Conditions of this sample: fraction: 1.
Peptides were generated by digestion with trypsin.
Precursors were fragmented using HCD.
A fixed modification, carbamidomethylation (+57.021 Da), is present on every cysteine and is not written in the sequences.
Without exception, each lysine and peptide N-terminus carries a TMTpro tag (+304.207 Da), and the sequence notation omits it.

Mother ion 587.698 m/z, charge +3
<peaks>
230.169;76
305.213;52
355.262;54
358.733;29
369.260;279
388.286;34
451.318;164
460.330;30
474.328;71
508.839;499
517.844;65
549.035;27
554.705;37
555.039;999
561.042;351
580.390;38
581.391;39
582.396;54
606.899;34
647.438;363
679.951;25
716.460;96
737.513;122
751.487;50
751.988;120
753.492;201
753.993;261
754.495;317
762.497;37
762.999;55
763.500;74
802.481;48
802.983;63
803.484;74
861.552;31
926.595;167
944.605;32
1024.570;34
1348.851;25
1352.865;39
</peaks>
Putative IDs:
1) KPLS(+79.97)PVK	80%
2) KPIS(+79.97)PVK	10%
These differ only by I and L, which have the same mass.
Measured neutral mass: 1760.072 Da
Interpreted peaks, assuming the first: 305.21 is tag ion, 358.73 is y4-98^2, 369.26 is b1^2, 451.32 is y1, 474.33 is b3^2, 508.84 is b4-98^2, 555.04 is parent-98^3, 606.90 is b6-98^2, 647.44 is y3, 716.46 is y4-98, 737.51 is b1, 926.60 is y6-98, 1024.57 is y6